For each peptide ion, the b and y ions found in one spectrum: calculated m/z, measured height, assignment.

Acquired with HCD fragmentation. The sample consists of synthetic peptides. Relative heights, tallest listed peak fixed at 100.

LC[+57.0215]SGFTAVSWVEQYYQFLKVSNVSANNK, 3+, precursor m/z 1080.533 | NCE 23
147.113  3 <y1>, 261.156  7 <y2>, 274.122  100 <b2>, 361.154  20 <b3>, 375.199  8 <y3>, 418.175  8 <b4>, 446.236  6 <y4>, 533.268  23 <y5>,
565.244  21 <b5>, 587.333  3 <y11++>, 660.867  6 <y12++>, 666.292  14 <b6>, 724.896  3 <y13++>, 737.329  16 <b7>, 746.379  8 <y7>, 806.428  6 <y14++>,
833.411  23 <y8>, 836.397  25 <b8>, 923.429  8 <b9>, 932.480  22 <y9>, 951.989  9 <y16++>, 1016.510  29 <y17++>, 1060.575  15 <y10>, 1066.045  33 <y18++>,
1159.084  32 <y19++>, 1173.659  6 <y11>, 1202.600  89 <y20++>, 1204.093  73 <b20++>, 1208.577  3 <b11>, 1252.134  41 <y21++>, 1287.653  31 <y22++>, 1320.727  8 <y12>,
1338.177  45 <y23++>, 1411.711  7 <y24++>, 1440.222  10 <y25++>, 1448.786  5 <y13>, 1483.738  31 <y26++>, 1611.849  5 <y14>

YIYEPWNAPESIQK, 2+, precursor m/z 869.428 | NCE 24
147.113  4 <y1>, 275.171  7 <y2>, 277.155  53 <b2>, 388.255  2 <y3>, 440.218  29 <b3>, 475.287  5 <y4>, 536.775  1 <y9++>, 569.261  28 <b4>,
585.301  60 <y10++>, 604.330  1 <y5>, 649.822  5 <y11++>, 666.313  1 <b5>, 701.383  34 <y6>, 731.354  8 <y12++>, 772.420  16 <y7>, 787.896  1 <y13++>,
852.393  2 <b6>, 886.463  13 <y8>, 966.436  2 <b7>, 1037.473  5 <b8>, 1072.542  5 <y9>, 1169.595  100 <y10>, 1263.568  1 <b10>, 1298.638  11 <y11>,
1350.600  1 <b11>, 1461.701  15 <y12>, 1463.684  4 <b12>, 1591.743  1 <b13>

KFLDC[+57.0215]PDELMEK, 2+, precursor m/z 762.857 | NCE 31
147.113  42 <y1>, 276.155  33 <y2>, 389.255  21 <b3>, 407.196  43 <y3>, 503.221  4 <b8++>, 504.282  35 <b4>, 511.220  4 <y8++>, 520.280  32 <y4>,
649.323  33 <y5>, 664.312  27 <b5>, 764.349  7 <y6>, 861.402  74 <y7>, 876.392  22 <b7>, 1005.435  45 <b8>, 1021.433  82 <y8>, 1118.519  48 <b9>,
1136.460  78 <y9>, 1249.544  100 <y10>, 1249.559  100 <b10>, 1378.602  19 <b11>, 1396.612  46 <y11>

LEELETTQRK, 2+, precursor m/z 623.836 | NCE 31
147.113  3 <y1>, 243.134  100 <b2>, 303.214  7 <y2>, 317.188  2 <y5++>, 372.177  68 <b3>, 381.709  4 <y6++>, 431.272  8 <y3>, 438.251  17 <y7++>,
485.261  11 <b4>, 502.772  48 <y8++>, 532.320  22 <y4>, 550.783  1 <b9++>, 567.293  40 <y9++>, 614.303  4 <b5>, 633.368  71 <y5>, 715.351  1 <b6>,
762.410  93 <y6>, 816.399  1 <b7>, 875.495  61 <y7>, 1004.537  81 <y8>, 1100.558  3 <b9>, 1133.580  16 <y9>